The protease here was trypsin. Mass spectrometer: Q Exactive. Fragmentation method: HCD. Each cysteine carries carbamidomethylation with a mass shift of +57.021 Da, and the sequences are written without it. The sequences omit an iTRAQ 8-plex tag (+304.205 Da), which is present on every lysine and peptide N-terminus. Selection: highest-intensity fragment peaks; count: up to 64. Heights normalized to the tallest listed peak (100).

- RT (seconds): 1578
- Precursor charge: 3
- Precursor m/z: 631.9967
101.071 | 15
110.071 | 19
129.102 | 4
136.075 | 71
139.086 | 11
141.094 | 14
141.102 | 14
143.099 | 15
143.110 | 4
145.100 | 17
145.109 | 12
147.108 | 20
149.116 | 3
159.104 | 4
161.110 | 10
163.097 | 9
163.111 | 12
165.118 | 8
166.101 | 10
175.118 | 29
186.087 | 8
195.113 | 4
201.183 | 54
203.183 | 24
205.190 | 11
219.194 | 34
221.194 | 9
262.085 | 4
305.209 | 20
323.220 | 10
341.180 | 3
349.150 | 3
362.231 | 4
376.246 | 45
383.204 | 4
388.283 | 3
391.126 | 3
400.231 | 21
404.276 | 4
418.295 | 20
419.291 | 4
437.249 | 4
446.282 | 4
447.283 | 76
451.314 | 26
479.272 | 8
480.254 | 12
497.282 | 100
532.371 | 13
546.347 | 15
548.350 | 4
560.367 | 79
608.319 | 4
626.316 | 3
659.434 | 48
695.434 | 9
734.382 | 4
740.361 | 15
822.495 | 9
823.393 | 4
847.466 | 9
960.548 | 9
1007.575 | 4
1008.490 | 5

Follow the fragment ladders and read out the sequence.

Precursor: m/z 631.9967; charge: 3+; neutral mass: 1892.968 Da.

We read the y series from the C-terminus, starting from water plus a proton (19.018):
y1 175.118: +156.100 = R
y(n) 400.231: +225.113 = maybe P + Q; order not shown
y(n) 497.282: +97.051 = P
y(n) 626.316: +129.034 = E
y(n) 740.361: +114.045 = N
The gap from the last y ion to the whole peptide (MH+) is 1153.61, which corresponds to a gap, not read here

Stepping through the b ions from the N-terminus, beginning from a proton (1.007):
b1 376.246: +375.239 = A with the terminal +304.21
b2 447.283: +71.037 = A
b3 560.367: +113.084 = L/I
b4 659.434: +99.067 = V
b5 822.495: +163.061 = Y
b7 1007.575: +185.080 = maybe A + N, or G + Q; order not shown

Given the precursor mass, the b ion at 1007.575 and the y ion at 740.361 break bonds that are 147.05 apart: M(+15.99)

The steps fix AALVY[185.080]M[Oxidation]NEP[225.113]R, where a mass stands for residues that they leave open. Any L could be I.

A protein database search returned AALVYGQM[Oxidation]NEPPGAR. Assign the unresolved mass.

185.080 Da is GQ, whose residues add up to 185.080.
225.113 Da is PGA, whose residues add up to 225.111.
The peptide's calculated mass is 1892.972 Da.

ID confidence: very strong
Fragment matches:
175.12,y1 +R
400.23,y4 +PGA
497.28,y5 +P
626.32,y6 +E
740.36,y7 +N
376.25,b1 +A
447.28,b2 +A
560.37,b3 +L
659.43,b4 +V
822.50,b5 +Y
1007.58,b7 +GQ
383.20,y4-NH3
480.25,y5-NH3
608.32,y6-H2O
419.29,a2
532.37,a3
186.09,int. GQ
195.11,int. PP
262.09,int. M[Oxidation]N
349.15,int. YGQ
391.13,int. M[Oxidation]NE
101.07,Imm-Q
136.08,Imm-Y
305.21,intact tag